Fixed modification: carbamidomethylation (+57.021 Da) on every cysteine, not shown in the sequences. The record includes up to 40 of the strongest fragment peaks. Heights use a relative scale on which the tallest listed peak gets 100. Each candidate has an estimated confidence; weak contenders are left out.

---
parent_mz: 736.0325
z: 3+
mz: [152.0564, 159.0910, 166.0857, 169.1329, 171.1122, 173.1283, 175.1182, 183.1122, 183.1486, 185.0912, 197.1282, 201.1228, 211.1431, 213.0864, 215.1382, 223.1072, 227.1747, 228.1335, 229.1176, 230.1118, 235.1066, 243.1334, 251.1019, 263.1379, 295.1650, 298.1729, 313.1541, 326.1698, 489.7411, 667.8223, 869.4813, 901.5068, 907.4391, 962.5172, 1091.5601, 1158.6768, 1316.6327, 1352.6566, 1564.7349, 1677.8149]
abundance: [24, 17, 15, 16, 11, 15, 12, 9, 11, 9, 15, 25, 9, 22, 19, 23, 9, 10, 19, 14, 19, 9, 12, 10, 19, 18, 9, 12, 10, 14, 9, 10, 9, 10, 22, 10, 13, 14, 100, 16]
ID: SLLHGDFHALSSSPDLFSYI
Confidence in the match: highly likely, 90%
Alternative assignments: n/a
Modified residues: none; Molecular formula: C102H148N24O31; Error: +0.7 ppm; Explained intensity: 41%; Backbone bonds with an ion: 8 of 19; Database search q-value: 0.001; From protein: Amino acid transporter heavy chain SLC3A2 (Slc3a2, P10852); Protein positions: 428-447; Protein's organism: Mus musculus; Observed mass: 2205.076 Da; Termini: one end was not made by the enzyme
Fragment assignments:
mz,ion
295.1650,y2
201.1228,b2
907.4391,b8
489.7411,b9^2
1091.5601,b10
1352.6566,b13
1564.7349,b15
1677.8149,b16
183.1122,b2-H2O
667.8223,b13-H2O^2
173.1283,a2
326.1698,int PDL

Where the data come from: The sample analysed here came from Mus musculus. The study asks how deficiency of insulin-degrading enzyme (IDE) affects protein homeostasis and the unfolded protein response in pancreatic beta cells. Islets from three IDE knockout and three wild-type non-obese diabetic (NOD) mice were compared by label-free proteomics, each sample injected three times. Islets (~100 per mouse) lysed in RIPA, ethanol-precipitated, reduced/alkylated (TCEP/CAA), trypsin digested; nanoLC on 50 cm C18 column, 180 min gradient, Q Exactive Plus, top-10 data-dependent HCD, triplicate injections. Proteins were cut into peptides with trypsin. Processing: isotope clusters collapsed and converted to charge 1; other peaks left as measured.